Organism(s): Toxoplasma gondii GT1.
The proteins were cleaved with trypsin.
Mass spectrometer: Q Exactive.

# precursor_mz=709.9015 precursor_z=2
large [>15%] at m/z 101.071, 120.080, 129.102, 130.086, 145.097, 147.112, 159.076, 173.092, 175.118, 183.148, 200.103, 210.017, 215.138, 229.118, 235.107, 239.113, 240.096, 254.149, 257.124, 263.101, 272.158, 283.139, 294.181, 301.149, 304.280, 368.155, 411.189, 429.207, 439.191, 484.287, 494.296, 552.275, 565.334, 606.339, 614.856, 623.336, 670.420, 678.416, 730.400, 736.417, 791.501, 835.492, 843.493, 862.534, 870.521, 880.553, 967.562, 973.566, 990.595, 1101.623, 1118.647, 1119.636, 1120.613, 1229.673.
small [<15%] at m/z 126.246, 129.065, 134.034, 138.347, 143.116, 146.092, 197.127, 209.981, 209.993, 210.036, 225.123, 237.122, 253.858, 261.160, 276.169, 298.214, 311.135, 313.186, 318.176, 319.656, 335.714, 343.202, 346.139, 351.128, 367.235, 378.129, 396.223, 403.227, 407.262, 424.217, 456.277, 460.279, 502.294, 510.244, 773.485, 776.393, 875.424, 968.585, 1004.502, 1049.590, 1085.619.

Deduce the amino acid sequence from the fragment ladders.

Precursor neutral mass is 1417.788 Da (m/z 709.9015, charge state 2+).

y series | from C-terminus | start H2O + H+ (19.018):
y1 147.112: +128.094 = K
y2 294.181: +147.069 = F
y3 407.262: +113.081 = L/I
y4 494.296: +87.034 = S
y5 565.334: +71.038 = A
y6 678.416: +113.082 = L/I
y7 791.501: +113.085 = L/I
y8 862.534: +71.033 = A
y9 990.595: +128.061 = Q
y10 1118.647: +128.052 = Q
What is left from the last y ion to MH+: 300.15 = a stretch that the mass alone does not identify

b ladder (N-terminus first), start = proton (1.007):
b2 173.092: +172.085 = possibly A + T
b3 301.149: +128.057 = Q
b4 429.207: +128.058 = Q

Putting the steps together: <172.085>QQQALLASLFK. This is not a full sequence. L is written for L/I.

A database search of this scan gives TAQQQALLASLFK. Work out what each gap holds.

TA weighs 172.085, for the gap of 172.085.
Peptide mass: 1417.793 Da (calculated).

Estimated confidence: 99%
Peak annotations: 101.071 immonium Q, 120.080 immonium F, 129.102 y1-H2O, 130.086 y1-NH3, 145.097 a2, 147.112 y1, 159.076 internal AS, 173.092 b2, 200.103 internal AQ, 254.149 internal LAS-H2O, 257.124 internal QQ, 261.160 internal LF, 272.158 internal LAS, 276.169 y2-H2O, 283.139 b3-H2O, 294.181 y2, 301.149 b3, 313.186 internal QAL, 407.262 y3, 429.207 b4, 494.296 y4, 565.334 y5, 614.856 y11-H2O²⁺, 678.416 y6, 773.485 y7-H2O, 791.501 y7, 862.534 y8, 973.566 y9-NH3, 990.595 y9, 1101.623 y10-NH3, 1118.647 y10, 1229.673 y11-NH3